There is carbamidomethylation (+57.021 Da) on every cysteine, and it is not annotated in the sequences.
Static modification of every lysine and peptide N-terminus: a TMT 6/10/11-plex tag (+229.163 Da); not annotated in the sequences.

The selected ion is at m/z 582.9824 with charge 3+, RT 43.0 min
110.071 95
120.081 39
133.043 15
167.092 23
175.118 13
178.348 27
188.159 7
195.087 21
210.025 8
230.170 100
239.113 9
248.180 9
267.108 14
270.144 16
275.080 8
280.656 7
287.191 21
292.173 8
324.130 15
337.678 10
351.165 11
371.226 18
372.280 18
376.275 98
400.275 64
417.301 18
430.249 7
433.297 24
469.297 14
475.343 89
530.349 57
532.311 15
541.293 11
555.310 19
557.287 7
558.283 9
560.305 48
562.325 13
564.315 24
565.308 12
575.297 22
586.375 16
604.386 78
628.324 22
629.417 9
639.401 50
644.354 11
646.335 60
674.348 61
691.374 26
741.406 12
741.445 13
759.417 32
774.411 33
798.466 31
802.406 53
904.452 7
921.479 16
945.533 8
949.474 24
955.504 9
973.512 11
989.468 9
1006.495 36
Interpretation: GLCNQFGHEVK [0.99]
Modified residues: only the fixed ones
Chemical formula: C71[13C]8H125N19[15N]2O21S
Precursor mass error: -2.0 ppm
Intensity explained: 64%
Backbone bonds with an ion: 10 of 10
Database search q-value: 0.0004
From protein: 5'-3' exoribonuclease 2 (XRN2, Q9H0D6)
Location: 264-274
Precursor neutral mass: 1745.925 Da
Cleavage: one end was not made by the enzyme
Order not shown by the fragments: none
Fragment ions:
- cleaved tag, 230.170
- y1, 376.275
- H immonium, 110.071
- y2, 475.343
- y3, 604.386
- b2, 400.275
- b4, 674.348
- b5, 802.406
- b3, 560.305
- F immonium, 120.081
- b7, 1006.495
- a5, 774.411
- y5, 798.466
- b6, 949.474
- internal-GH-CO, 167.092
- internal-GH, 195.087
- b1, 287.191
- a2, 372.280
- y4(2+), 371.226
- y3-H2O, 586.375
- a6, 921.479
- internal-GHE, 324.130
- a3, 532.311
- C(cam) immonium, 133.043
- internal-HE, 267.108
- y4, 741.445
- internal-HE-CO, 239.113
- b7-NH3, 989.468
- internal-CN, 275.080
- y6, 945.533

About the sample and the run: Organisms in this study: Homo sapiens and Mus musculus. The sample: material: patient-derived xenograft tumor; clinical group: ER-positive breast cancer; fraction: 04. Digestion of the proteins employed trypsin. Mass spectrometer LTQ Orbitrap, fragmentation HCD.